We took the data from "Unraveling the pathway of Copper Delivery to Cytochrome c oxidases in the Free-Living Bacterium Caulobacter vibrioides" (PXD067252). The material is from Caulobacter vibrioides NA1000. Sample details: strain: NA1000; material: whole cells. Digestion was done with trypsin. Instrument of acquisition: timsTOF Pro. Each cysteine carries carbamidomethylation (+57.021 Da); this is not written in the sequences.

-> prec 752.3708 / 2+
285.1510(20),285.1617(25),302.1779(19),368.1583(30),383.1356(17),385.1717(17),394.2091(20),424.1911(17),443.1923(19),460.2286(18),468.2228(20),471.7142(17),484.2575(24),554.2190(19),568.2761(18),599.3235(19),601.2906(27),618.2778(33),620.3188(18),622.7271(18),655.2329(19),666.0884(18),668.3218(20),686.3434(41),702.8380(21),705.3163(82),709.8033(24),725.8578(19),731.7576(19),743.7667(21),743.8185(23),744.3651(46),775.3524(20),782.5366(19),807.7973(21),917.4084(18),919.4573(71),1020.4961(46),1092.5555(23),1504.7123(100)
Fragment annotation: y(6) 618.2778; y(7) +S 705.3163; y(9) +TL 919.4573; y(9)++ 460.2286; y(10) +T 1020.4961; y(14)++ 702.8380; b(3) +VGQ 285.1510; b(5) +QA 484.2575; b(7) +TT 686.3434; y(12)-H2O++ 601.2906; b(6)-NH3 568.2761
ID: VGQQATTLSGGEAQ[+0.9840]R - 0.90
Mods: deamidation on Q14 | Molecular formula: C60H102N20O25 | Share of listed intensity explained: 37% | Cleavages seen: 7 of 14 | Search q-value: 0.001 | Residues whose order the peaks leave open: G2-Q3, Q4-A5, G10-R15